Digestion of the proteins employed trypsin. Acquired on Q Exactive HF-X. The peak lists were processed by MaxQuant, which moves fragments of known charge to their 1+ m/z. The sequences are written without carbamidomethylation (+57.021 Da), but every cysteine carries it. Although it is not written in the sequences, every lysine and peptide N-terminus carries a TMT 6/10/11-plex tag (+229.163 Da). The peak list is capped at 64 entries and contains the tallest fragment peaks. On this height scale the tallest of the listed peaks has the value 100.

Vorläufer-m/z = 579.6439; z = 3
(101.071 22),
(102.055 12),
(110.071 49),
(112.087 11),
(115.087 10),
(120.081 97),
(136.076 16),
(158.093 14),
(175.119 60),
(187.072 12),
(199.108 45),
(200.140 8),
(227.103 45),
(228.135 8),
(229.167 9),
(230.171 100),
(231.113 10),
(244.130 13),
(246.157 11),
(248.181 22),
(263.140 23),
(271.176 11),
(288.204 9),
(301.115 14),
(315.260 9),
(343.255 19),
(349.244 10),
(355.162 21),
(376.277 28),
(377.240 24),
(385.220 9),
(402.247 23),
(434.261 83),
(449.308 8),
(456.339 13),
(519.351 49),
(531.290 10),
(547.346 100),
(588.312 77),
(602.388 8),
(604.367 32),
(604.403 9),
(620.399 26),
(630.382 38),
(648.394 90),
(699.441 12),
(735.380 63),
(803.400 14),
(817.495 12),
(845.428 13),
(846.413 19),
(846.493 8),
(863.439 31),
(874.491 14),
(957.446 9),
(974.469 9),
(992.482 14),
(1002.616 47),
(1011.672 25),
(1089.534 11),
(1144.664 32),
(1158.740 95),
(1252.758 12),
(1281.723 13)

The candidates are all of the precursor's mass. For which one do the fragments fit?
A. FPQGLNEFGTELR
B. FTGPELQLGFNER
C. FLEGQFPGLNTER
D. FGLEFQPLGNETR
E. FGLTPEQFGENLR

Choice E, FGLTPEQFGENLR.

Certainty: 0.99
Peak assignments: 101.071 (Q immonium), 102.055 (E immonium), 112.087 (R-17 immonium), 120.081 (F immonium), 158.093 (y1-17), 175.119 (y1), 187.072 (internal GE), 199.108 (internal TP), 200.140 (internal NL-28), 227.103 (internal PE), 228.135 (internal NL), 230.171 (intact tag), 271.176 (y2-17), 288.204 (y2), 301.115 (internal GEN), 349.244 (a1), 355.162 (internal PEQ), 377.240 (b1), 385.220 (y3-17), 402.247 (y3), 434.261 (b2), 519.351 (a3), 531.290 (y4), 547.346 (b3), 588.312 (y5), 620.399 (a4), 630.382 (b4-18), 648.394 (b4), 735.380 (y6), 845.428 (y7-18), 846.413 (y7-17), 846.493 (a6), 863.439 (y7), 874.491 (b6), 974.469 (y8-18), 992.482 (y8), 1089.534 (y9)